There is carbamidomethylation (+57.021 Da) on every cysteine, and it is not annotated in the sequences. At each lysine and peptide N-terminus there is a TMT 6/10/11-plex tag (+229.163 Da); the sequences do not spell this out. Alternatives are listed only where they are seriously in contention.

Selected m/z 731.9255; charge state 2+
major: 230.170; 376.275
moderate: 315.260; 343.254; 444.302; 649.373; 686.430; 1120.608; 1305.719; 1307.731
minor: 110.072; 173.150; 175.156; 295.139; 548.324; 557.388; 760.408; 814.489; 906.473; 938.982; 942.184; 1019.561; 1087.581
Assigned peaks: y1 (376.275); y3 (548.324); y4 (649.373); y6 (906.473); y7 (1019.561); y8 (1120.608); b1 (343.254); b2 (444.302); b3 (557.388); b4 (686.430); b5 (814.489); b8 (1087.581); y5-17 (760.408); a1 (315.260); intact tag (230.170)
Sequence: ITLEQTGDK [near certain]
Mods: only the fixed ones | Calculated monoisotopic mass: 1461.8445 Da | Precursor mass error: -5.5 ppm | Bond coverage: 7 of 8 | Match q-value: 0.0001 | From protein: Fatty acid-binding protein, intestinal (fabp2, Q8AX65) | Residues: 39-47 | Protein's organism: Danio rerio | Measured neutral mass: 1461.836 Da | Order not fixed by the main ion series: G7-D8

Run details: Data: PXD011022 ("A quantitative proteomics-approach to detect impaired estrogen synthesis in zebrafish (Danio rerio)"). Organism(s): Danio rerio. Digestion protease: trypsin. Mass spectrometer used: Q Exactive.